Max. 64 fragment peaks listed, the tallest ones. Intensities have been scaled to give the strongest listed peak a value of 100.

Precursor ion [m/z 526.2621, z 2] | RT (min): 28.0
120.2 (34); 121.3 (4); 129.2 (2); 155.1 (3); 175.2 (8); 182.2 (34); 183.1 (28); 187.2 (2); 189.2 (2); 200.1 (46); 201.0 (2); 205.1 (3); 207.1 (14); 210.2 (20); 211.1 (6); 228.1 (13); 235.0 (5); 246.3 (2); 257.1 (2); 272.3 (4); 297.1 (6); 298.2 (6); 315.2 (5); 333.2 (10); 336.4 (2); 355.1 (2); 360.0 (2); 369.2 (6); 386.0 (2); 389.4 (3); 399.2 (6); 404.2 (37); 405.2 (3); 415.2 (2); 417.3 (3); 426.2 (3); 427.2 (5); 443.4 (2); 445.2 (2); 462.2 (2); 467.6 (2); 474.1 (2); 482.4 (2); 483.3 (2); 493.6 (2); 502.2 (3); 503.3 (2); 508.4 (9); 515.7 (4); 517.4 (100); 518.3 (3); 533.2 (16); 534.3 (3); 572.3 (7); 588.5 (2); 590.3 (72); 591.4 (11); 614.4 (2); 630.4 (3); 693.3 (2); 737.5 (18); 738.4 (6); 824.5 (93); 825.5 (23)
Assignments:
175.2 → y1
246.3 → y2
333.2 → y3
404.2 → y4
533.2 → y5
590.3 → y6
737.5 → y7
369.2 → y7(2+)
824.5 → y8
228.1 → b2
462.2 → b4
572.3 → y6-18
210.2 → b2-18
297.1 → b3-18
445.2 → b4-17
502.2 → b5-17
630.4 → b6-18
200.1 → a2
517.4 → precursor-18(2+)
120.2 → imm F
405.2 → y4 M+1
534.3 → y5 M+1
591.4 → y6 M+1
738.4 → y7 M+1
825.5 → y8 M+1
Candidates:
* QVSFGEASAR [secure, 99%]
Modifications: none | Elemental formula: C44H70N14O16 | Monoisotopic mass: 1050.5094 Da | Intensity explained: 74% | Neutral mass: 1050.510 Da

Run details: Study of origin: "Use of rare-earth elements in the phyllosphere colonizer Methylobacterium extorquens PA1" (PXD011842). The biological source of the sample is Methylorubrum extorquens PA1. Sample details: strain: PA1; material: bacterial cells. The peptides come from proteins digested with trypsin. The spectra come from Orbitrap Fusion, and fragmentation was by HCD. Low-resolution MS/MS; allow 0.5 m/z on fragment masses.